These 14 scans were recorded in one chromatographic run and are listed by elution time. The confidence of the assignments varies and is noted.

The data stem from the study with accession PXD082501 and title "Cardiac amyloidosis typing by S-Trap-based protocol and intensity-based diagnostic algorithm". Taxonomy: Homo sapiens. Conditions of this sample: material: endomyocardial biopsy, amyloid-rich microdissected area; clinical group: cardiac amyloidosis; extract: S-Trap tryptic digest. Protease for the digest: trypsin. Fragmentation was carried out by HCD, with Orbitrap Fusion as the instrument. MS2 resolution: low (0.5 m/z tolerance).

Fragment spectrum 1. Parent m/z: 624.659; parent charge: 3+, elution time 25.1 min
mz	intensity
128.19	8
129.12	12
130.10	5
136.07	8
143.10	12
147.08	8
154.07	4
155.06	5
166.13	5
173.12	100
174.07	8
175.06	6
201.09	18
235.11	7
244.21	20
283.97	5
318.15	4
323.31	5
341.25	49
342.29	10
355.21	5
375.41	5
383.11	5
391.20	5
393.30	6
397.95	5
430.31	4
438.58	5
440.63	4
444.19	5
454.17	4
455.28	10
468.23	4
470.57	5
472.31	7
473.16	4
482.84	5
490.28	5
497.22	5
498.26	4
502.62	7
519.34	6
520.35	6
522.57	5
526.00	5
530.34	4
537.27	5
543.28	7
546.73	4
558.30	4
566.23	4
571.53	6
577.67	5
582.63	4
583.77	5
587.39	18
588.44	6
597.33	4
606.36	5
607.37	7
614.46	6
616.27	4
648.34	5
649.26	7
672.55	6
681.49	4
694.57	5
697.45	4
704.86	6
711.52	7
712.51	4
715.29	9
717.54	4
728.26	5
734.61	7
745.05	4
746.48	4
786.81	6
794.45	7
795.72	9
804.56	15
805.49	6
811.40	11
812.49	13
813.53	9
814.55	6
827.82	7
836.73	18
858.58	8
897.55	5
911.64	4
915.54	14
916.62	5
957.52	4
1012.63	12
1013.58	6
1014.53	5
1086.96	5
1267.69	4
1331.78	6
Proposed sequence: TVTVK(+14.02)EDQVM(+15.99)QQNPPK (prob. 0.65) / TVTVKE(+14.02)DQVM(+15.99)QQNPPK (prob. 0.15) / TVTVKED(+14.02)QVM(+15.99)QQNPPK (prob. 0.10)
The peaks do not settle the modification site.
Protein match: Myosin-7 (MYH7, P12883)
Peak annotations (top candidate): 129.12 (y1-H2O); 147.08 (y1); 173.12 (a2); 201.09 (b2); 244.21 (y2); 341.25 (y3); 455.28 (y4); 672.55 (b6); 836.73 (y14²⁺); 915.54 (b8); 916.62 (b8 iso1); 957.52 (y8)

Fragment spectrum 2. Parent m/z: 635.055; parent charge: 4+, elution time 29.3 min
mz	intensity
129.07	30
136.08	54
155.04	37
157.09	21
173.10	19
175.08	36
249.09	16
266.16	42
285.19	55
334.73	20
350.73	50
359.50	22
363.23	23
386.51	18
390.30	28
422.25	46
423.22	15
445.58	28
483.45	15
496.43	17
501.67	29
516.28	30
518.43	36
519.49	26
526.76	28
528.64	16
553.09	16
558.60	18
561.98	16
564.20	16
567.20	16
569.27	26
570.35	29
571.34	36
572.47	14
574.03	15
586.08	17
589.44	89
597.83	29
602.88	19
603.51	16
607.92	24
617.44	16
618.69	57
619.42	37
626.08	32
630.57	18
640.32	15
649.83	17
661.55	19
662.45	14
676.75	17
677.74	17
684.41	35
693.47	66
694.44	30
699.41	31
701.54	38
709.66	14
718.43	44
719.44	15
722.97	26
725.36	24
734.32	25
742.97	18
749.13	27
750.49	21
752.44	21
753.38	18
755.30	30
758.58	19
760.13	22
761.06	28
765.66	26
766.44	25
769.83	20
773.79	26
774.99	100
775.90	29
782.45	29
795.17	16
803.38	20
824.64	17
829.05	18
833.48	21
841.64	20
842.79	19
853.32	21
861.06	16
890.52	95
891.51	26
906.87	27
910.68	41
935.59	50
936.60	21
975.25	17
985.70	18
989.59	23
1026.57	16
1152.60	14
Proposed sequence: no reliable match

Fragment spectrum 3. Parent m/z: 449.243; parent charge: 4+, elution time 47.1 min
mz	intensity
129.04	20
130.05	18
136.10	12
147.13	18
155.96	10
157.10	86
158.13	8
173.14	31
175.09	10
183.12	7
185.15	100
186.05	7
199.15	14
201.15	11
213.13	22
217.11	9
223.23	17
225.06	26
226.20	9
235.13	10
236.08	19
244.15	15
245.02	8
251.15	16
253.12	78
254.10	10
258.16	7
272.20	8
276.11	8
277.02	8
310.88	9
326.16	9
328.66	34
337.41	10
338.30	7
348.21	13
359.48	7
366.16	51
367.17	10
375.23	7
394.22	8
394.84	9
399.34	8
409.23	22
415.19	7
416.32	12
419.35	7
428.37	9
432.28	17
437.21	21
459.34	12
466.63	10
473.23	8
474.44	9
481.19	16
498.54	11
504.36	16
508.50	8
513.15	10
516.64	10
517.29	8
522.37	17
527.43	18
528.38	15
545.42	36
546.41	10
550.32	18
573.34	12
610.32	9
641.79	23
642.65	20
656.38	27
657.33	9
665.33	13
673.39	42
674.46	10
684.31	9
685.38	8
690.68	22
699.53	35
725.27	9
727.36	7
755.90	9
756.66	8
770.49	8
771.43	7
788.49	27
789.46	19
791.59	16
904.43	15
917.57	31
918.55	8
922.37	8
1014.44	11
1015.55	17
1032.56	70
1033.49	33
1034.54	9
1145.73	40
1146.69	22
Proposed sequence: VLAIDHLN(+0.98)EDQLREK (prob. 0.95)
Calculated mass: 1792.9319 Da
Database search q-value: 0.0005
Protein match: Troponin T, cardiac muscle (TNNT2, P45379)
Residues the ladder does not order: V1-L2
Peak annotations: 147.13 (y1); 185.15 (a2); 213.13 (b2); 258.16 (y2-H2O); 276.11 (y2); 337.41 (y5²⁺); 415.19 (y3-NH3); 432.28 (y3); 459.34 (y7²⁺); 527.43 (y4-H2O); 545.42 (y4); 546.41 (y4 iso1); 573.34 (y9²⁺); 641.79 (y10²⁺); 673.39 (y5); 674.46 (y5 iso1); 699.53 (y11²⁺); 755.90 (y12²⁺); 770.49 (y6-H2O); 788.49 (y6); 791.59 (y13²⁺); 917.57 (y7); 918.55 (y7 iso1); 1032.56 (y8); 1033.49 (y8 iso1); 1145.73 (y9); 1146.69 (y9 iso1)

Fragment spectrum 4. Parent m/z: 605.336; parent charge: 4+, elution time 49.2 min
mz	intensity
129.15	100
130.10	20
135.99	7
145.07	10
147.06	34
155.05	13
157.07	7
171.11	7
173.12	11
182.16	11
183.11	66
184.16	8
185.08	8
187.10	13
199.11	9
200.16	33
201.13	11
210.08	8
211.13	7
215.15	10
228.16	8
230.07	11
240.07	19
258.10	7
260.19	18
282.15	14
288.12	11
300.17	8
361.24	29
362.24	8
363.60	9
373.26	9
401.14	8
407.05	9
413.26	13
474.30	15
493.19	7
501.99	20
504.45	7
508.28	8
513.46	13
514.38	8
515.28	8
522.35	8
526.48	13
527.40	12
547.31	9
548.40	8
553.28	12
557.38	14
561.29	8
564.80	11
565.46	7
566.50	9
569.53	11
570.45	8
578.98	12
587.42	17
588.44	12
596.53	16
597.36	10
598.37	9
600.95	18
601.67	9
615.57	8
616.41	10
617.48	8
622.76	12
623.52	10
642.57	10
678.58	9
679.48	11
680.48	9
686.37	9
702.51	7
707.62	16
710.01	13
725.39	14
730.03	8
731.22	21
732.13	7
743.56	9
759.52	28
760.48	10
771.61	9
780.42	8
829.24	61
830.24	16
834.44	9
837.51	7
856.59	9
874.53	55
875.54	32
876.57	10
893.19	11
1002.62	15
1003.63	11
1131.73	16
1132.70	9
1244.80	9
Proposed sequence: QVASM(+15.99)TKPTTIIEKN(+0.98)GDILTLK (prob. 0.95)
Calculated mass: 2417.3087 Da
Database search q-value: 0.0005
Protein match: Fatty acid-binding protein, heart (FABP3, P05413)
Residues the ladder does not order: Q1-V2, A3-T6
Peak annotations: 129.15 (y1-H2O); 147.06 (y1); 200.16 (a2); 210.08 (b2-H2O); 228.16 (b2); 260.19 (y2); 282.15 (b3-NH3); 361.24 (y3); 362.24 (y3 iso1); 474.30 (y4); 501.99 (y9²⁺); 566.50 (y10²⁺); 578.98 (b11-H2O²⁺); 587.42 (y5); 600.95 (p-H2O⁴⁺); 679.48 (y12²⁺); 702.51 (y6); 730.03 (y13²⁺); 759.52 (y7); 760.48 (y7 iso1); 780.42 (y14²⁺); 829.24 (y15²⁺); 874.53 (y8); 875.54 (y8 iso1); 893.19 (y16²⁺); 1002.62 (y9); 1003.63 (y9 iso1); 1131.73 (y10); 1132.70 (y10 iso1); 1244.80 (y11)

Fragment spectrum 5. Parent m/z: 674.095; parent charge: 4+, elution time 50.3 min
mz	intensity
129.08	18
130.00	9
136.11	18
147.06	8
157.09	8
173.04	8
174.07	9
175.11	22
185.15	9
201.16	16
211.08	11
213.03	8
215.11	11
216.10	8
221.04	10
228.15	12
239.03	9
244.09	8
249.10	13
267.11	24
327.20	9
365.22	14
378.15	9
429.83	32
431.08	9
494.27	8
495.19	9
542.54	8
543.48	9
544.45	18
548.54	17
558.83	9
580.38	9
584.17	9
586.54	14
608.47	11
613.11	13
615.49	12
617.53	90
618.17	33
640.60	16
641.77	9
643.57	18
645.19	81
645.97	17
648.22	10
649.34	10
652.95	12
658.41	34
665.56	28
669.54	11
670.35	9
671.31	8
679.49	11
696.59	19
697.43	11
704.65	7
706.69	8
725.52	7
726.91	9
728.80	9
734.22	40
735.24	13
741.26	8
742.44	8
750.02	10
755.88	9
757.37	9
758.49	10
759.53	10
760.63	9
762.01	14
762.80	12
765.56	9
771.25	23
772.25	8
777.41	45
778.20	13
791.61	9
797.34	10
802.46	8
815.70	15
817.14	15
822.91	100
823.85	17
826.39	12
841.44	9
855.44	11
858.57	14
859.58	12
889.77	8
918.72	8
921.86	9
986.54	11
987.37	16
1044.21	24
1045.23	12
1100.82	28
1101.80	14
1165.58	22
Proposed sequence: VQHELDEAEERADIAESQVNK(+14.02)LR (prob. 0.80)
Peak annotations: 175.11 (y1); 228.15 (b2); 365.22 (b3); 429.83 (y11³⁺ or y7²⁺); 494.27 (b4 or y8²⁺); 544.45 (y4); 658.41 (y17³⁺); 679.49 (y12²⁺); 704.65 (b12²⁺); 734.22 (y19³⁺); 757.37 (y13²⁺); 762.01 (b13²⁺); 771.25 (y6); 772.25 (y6 iso1); 777.41 (y20³⁺); 822.91 (y21³⁺); 841.44 (y7-NH3); 858.57 (y7); 921.86 (y16²⁺); 986.54 (y17²⁺); 987.37 (y8); 1044.21 (y18²⁺); 1100.82 (y19²⁺)

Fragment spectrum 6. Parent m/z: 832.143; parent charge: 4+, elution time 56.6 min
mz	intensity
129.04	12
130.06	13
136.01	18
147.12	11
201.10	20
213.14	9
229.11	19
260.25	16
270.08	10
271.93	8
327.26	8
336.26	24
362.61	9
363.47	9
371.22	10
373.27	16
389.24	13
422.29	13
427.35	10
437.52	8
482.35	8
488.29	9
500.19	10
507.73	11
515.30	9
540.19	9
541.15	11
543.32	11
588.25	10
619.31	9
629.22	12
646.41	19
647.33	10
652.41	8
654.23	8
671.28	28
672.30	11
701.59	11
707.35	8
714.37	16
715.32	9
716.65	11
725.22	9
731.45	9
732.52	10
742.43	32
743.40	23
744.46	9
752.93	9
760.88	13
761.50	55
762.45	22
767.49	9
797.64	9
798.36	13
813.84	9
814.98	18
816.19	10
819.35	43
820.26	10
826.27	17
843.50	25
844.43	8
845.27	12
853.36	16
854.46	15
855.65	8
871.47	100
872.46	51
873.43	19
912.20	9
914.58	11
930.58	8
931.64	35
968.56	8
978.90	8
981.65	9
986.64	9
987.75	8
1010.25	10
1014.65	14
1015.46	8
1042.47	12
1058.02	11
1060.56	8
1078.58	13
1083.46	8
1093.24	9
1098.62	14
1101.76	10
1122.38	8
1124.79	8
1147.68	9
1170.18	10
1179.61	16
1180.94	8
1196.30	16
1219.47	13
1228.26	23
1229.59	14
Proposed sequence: QREEQAEPDGTEEADKSAYLM(+15.99)GLN(+0.98)SADLLK (prob. 0.95)
Calculated mass: 3324.5304 Da
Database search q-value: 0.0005
Protein match: Myosin-7 (MYH7, P12883)
Residues the ladder does not order: Q1-E4, G10-A18, Y19-L20, G22-L23, S25-A26
Peak annotations: 136.01 (immonium Y); 147.12 (y1); 260.25 (y2); 336.26 (b5²⁺); 373.27 (y3); 488.29 (y4); 515.30 (a4); 543.32 (b4); 646.41 (y6); 647.33 (y6 iso1); 671.28 (b5); 672.30 (b5 iso1); 714.37 (a6); 742.43 (b6); 761.50 (y7); 762.45 (y7 iso1); 819.35 (y23³⁺); 843.50 (b15²⁺ or a7); 871.47 (b7); 872.46 (b7 iso1); 931.64 (y9); 968.56 (b8); 986.64 (b18²⁺); 1078.58 (y10); 1083.46 (b9); 1122.38 (y21²⁺); 1124.79 (b20²⁺); 1179.61 (y22²⁺); 1228.26 (y23²⁺)

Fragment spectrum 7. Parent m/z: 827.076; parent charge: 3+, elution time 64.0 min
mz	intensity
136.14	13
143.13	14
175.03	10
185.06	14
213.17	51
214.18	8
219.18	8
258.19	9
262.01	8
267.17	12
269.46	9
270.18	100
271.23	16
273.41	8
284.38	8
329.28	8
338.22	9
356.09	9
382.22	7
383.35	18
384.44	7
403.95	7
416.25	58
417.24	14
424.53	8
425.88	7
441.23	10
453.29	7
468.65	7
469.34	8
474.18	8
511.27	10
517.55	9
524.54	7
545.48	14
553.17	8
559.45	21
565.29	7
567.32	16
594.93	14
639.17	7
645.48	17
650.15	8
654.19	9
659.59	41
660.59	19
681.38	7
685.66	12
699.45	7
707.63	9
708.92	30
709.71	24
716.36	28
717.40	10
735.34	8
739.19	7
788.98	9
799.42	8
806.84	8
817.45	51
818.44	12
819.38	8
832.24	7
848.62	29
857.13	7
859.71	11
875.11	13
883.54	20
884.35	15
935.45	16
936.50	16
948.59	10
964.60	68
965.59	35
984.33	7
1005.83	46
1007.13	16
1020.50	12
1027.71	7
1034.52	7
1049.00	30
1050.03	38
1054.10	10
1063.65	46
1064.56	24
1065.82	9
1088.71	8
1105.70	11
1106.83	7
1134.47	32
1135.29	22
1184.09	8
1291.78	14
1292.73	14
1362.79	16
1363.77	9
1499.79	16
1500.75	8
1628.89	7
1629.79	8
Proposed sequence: (+27.99)-ALGISPFHEHAEVVFTANDSGPR (prob. 0.80)
Peak annotations: 213.17 (b2); 270.18 (b3); 284.38 (b6²⁺); 329.28 (y3); 383.35 (b4); 416.25 (y4); 417.24 (y4 iso1); 453.29 (b5-NH3); 559.45 (b10²⁺); 567.32 (b6); 594.93 (b11²⁺); 645.48 (y6); 659.59 (b12²⁺); 699.45 (y7-NH3); 708.92 (b13²⁺); 716.36 (y7); 717.40 (y7 iso1); 799.42 (y8-H2O); 817.45 (y8); 818.44 (y8 iso1); 832.24 (b15²⁺); 883.54 (y16²⁺); 964.60 (y9); 965.59 (y9 iso1); 1005.83 (y18²⁺); 1049.00 (y19²⁺); 1063.65 (y10); 1064.56 (y10 iso1); 1105.70 (y20²⁺); 1134.47 (y21²⁺); 1291.78 (y12); 1292.73 (y12 iso1); 1362.79 (y13); 1363.77 (y13 iso1); 1499.79 (y14); 1500.75 (y14 iso1); 1628.89 (y15); 1629.79 (y15 iso1)

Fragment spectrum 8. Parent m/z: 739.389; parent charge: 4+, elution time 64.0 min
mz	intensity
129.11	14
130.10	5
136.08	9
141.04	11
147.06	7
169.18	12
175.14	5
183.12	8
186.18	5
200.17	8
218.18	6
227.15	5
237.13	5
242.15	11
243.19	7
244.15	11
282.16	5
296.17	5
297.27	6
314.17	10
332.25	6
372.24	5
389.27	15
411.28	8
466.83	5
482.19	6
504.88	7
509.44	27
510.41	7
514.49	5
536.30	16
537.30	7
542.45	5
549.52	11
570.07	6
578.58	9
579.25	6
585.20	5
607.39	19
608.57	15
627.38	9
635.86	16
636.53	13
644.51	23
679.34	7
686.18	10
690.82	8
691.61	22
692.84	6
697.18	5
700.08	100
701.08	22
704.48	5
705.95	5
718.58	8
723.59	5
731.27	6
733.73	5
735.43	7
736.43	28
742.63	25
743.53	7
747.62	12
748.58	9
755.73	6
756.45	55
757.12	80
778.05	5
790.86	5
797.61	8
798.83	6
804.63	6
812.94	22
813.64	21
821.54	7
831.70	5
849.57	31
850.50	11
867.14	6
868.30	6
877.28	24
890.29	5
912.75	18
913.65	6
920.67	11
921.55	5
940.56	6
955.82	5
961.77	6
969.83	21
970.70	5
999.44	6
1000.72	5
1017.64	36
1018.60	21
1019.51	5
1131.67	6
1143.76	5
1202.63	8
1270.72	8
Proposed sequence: no reliable match

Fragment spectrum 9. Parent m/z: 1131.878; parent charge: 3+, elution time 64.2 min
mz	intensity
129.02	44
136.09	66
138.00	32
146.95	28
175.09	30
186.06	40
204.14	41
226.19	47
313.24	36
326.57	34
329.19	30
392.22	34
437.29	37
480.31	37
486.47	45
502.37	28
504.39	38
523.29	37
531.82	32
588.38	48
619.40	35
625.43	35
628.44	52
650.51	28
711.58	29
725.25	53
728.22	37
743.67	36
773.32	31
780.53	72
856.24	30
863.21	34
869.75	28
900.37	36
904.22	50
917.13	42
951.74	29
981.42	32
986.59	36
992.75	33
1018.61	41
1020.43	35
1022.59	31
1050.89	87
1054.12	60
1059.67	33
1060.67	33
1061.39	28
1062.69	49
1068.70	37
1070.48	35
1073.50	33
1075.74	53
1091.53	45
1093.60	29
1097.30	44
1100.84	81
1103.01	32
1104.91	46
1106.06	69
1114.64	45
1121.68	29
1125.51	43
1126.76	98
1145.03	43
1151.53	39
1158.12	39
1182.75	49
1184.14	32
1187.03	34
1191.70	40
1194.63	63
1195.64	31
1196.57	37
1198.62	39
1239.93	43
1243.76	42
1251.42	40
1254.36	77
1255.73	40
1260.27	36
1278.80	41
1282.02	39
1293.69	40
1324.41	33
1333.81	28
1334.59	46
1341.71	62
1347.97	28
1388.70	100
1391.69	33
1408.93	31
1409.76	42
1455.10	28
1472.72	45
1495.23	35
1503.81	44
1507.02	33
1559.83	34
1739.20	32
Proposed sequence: KDIENQYETQITQIEHEVSSSGQEVQSSAK selected as M+1 (prob. 0.50) / KDIENQYETQITQ(+0.98)IEHEVSSSGQEVQSSAK (prob. 0.25) / KDIENQYETQ(+0.98)ITQIEHEVSSSGQEVQSSAK (prob. 0.10)
Protein match: Keratin, type I cytoskeletal 9 (KRT9, P35527)
Peak annotations (top candidate): 136.09 (immonium Y); 146.95 (y1); 329.19 (a3); 392.22 (y4); 619.40 (y6); 625.43 (b10²⁺); 711.58 (b6-NH3 or y14²⁺); 728.22 (b6); 780.53 (y15²⁺); 1020.43 (y10 or b8); 1050.89 (b17²⁺ or y28³⁺); 1093.60 (a9); 1121.68 (b9); 1187.03 (b20²⁺ or y22²⁺); 1194.63 (y12); 1195.64 (y12 iso1); 1293.69 (y13); 1559.83 (y15)

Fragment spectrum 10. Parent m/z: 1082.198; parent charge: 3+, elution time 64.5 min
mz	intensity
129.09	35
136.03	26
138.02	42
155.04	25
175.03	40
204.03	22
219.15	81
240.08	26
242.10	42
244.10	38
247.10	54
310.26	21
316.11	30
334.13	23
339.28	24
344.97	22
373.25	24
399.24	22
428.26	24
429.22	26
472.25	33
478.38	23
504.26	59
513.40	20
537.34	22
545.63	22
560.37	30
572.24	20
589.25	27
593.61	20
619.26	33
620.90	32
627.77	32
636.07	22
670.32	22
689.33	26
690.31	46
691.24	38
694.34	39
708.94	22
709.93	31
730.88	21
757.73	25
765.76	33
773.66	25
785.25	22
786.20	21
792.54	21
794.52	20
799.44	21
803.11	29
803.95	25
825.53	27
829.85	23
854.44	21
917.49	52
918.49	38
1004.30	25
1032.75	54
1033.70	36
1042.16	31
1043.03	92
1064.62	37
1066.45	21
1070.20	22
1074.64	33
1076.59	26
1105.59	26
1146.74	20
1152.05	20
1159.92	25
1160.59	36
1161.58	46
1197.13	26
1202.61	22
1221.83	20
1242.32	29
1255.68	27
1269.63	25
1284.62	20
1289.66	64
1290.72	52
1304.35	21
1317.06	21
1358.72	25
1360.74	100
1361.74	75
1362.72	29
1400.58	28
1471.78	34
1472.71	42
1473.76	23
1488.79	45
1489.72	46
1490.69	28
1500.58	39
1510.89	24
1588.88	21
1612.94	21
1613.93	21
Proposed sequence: M(+15.99)VSLLQEKN(+0.98)DLQLQVQAEQDNLADAEER (prob. 0.30) / M(+15.99)VSLLQEKNDLQ(+0.98)LQVQAEQDNLADAEER (prob. 0.25) / M(+15.99)VSLLQ(+0.98)EKNDLQLQVQAEQDNLADAEER (prob. 0.15) / M(+15.99)VSLLQEKNDLQLQVQAEQDN(+0.98)LADAEER (prob. 0.10)
The peaks do not settle the modification site.
Peak annotations (top candidate): 175.03 (y1); 219.15 (a2); 247.10 (b2); 310.26 (y5²⁺); 316.11 (b3-H2O); 334.13 (b3); 429.22 (b4-H2O); 504.26 (y4); 560.37 (b5); 619.26 (y5); 670.32 (b6-H2O); 690.31 (y6); 708.94 (b12²⁺); 765.76 (b13²⁺); 794.52 (y14²⁺); 799.44 (b7-H2O); 829.85 (b14²⁺); 917.49 (y8); 918.49 (y8 iso1); 1032.75 (y9); 1033.70 (y9 iso1); 1043.03 (b18²⁺); 1076.59 (p-H2O³⁺); 1160.59 (y10); 1221.83 (b21²⁺); 1289.66 (y11); 1290.72 (y11 iso1); 1360.74 (y12); 1361.74 (y12 iso1); 1488.79 (y13); 1489.72 (y13 iso1)

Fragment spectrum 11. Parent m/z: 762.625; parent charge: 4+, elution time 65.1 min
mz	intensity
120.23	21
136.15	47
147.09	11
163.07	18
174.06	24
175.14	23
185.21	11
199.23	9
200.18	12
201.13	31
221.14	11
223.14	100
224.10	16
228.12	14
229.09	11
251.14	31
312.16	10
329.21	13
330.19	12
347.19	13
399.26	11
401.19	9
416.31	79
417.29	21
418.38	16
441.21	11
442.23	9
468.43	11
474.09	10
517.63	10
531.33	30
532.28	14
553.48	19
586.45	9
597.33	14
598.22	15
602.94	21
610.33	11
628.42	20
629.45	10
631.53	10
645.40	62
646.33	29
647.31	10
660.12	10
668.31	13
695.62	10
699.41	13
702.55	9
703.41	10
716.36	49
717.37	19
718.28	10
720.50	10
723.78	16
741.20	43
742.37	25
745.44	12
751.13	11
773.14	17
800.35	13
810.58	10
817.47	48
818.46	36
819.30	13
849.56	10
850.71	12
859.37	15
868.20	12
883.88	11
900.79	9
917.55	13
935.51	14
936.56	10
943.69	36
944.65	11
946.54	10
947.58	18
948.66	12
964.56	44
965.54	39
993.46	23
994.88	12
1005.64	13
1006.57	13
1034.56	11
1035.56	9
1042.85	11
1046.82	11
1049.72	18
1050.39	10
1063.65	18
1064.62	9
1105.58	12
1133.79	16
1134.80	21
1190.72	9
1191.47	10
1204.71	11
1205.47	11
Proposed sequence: SYW(+31.99)KALGISPFHEHAEVVFTANDSGPR (prob. 0.80)
Peak annotations: 120.23 (immonium F); 136.15 (immonium Y); 223.14 (a2); 251.14 (b2); 329.21 (y3); 399.26 (y4-NH3); 416.31 (y4); 417.29 (y4 iso1); 441.21 (a3); 531.33 (y5); 532.28 (y5 iso1); 597.33 (b4); 645.40 (y6); 646.33 (y6 iso1); 668.31 (b5); 699.41 (y7-NH3); 716.36 (y7); 717.37 (y7 iso1); 817.47 (y8); 943.69 (b16²⁺); 946.54 (y9-H2O); 964.56 (y9); 1005.64 (y18²⁺); 1042.85 (b18²⁺); 1063.65 (y10); 1064.62 (y10 iso1); 1105.58 (y20²⁺); 1190.72 (y22²⁺)

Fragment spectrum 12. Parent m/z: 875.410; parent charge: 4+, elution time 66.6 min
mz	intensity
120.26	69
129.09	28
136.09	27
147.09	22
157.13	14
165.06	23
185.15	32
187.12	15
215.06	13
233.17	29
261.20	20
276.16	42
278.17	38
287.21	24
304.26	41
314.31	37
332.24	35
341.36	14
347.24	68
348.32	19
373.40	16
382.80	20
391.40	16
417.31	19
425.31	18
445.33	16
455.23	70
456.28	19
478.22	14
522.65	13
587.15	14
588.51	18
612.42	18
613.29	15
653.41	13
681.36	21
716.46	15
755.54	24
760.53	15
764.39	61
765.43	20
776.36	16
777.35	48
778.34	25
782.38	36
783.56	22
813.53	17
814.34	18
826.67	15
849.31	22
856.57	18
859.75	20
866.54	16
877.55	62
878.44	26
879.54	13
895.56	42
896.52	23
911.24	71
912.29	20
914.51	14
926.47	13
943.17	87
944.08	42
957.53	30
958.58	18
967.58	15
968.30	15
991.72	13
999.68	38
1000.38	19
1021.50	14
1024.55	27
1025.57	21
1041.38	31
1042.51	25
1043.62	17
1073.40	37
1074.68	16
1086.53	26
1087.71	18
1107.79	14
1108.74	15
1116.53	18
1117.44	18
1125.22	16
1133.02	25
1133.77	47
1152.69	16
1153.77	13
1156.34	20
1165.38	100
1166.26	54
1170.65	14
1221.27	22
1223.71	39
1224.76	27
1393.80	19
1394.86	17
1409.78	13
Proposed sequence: FRC(+47.98)PETLFQPSFIGM(+15.99)ESAGIHETTYNSIMK (prob. 0.90)
Calculated mass: 3497.5942 Da
Residues the ladder does not order: F1-R2, P4-E5, F8-Q9, M15-A18, G19-I20, Y25-N26
Peak annotations: 120.26 (immonium F); 136.09 (immonium Y); 147.09 (y1); 261.20 (y2-NH3); 276.16 (a2); 278.17 (y2); 287.21 (b2-NH3); 304.26 (b2); 341.36 (b5²⁺); 391.40 (y3); 455.23 (b3); 456.28 (b3 iso1); 478.22 (y4); 612.42 (y10²⁺); 681.36 (b5); 755.54 (y6); 764.39 (b6-H2O); 765.43 (b6-H2O iso1); 777.35 (y21³⁺); 782.38 (b6); 783.56 (b6 iso1); 856.57 (y7); 895.56 (b7); 896.52 (b7 iso1); 914.51 (y16²⁺); 943.17 (y17²⁺); 957.53 (y8); 958.58 (y8 iso1); 999.68 (y18²⁺); 1024.55 (b8-H2O); 1025.57 (b8-H2O iso1); 1073.40 (y19²⁺); 1086.53 (y9); 1087.71 (y9 iso1); 1116.53 (y20²⁺); 1165.38 (y21²⁺); 1170.65 (b9); 1223.71 (y10); 1224.76 (y10 iso1); 1393.80 (y12); 1394.86 (y12 iso1); 1409.78 (y25²⁺)

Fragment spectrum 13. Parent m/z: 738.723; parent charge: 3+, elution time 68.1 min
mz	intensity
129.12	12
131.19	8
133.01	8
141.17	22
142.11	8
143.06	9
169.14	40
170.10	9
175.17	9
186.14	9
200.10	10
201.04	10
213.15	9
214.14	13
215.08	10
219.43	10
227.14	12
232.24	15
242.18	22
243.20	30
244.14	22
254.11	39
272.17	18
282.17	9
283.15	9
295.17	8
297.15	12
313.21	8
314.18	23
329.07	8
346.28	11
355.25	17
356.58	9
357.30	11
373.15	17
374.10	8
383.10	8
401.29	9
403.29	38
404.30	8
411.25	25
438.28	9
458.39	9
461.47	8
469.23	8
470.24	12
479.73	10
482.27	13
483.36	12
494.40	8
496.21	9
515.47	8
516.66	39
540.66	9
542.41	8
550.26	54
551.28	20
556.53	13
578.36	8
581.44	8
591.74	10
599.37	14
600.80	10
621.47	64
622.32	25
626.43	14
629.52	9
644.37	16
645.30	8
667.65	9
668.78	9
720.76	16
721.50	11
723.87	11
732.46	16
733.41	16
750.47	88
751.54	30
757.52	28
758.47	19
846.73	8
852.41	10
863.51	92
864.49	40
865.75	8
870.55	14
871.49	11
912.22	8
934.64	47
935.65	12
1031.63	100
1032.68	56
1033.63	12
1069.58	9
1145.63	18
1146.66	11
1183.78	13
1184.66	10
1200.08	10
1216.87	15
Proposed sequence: no peptide assigned

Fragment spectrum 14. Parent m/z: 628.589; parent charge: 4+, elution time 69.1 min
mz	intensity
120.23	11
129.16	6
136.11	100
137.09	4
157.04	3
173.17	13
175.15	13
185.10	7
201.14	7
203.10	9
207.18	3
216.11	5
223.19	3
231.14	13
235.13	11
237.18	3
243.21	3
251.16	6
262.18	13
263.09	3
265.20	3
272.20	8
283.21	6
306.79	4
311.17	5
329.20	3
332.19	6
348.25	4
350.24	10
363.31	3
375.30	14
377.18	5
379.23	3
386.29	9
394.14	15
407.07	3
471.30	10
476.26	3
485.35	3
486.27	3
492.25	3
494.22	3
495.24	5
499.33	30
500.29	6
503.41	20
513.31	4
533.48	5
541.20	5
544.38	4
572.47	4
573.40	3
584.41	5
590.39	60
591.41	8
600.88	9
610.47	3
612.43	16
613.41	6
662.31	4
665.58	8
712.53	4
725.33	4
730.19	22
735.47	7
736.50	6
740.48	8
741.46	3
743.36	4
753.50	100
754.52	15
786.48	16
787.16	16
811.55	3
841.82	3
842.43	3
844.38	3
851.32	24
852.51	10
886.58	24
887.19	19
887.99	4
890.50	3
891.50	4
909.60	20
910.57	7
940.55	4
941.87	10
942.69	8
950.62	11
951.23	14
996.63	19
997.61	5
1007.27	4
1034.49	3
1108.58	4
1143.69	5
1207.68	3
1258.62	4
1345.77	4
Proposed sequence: RN(+0.98)NLLQAELEELRAVVEQTER (prob. 0.75) / RNN(+0.98)LLQAELEELRAVVEQTER (prob. 0.25)
The peaks do not settle the modification site.
Peak annotations (top candidate): 129.16 (a1); 175.15 (y1); 203.10 (y3²⁺); 272.20 (b2); 386.29 (b3); 499.33 (b4); 500.29 (b4 iso1); 600.88 (y10²⁺); 612.43 (b5); 613.41 (b5 iso1); 662.31 (y5); 665.58 (y11²⁺); 730.19 (y12²⁺); 740.48 (b6); 741.46 (b6 iso1); 786.48 (y13²⁺); 811.55 (b7); 851.32 (y14²⁺); 886.58 (y15²⁺); 940.55 (b8); 950.62 (y16²⁺); 1007.27 (y17²⁺)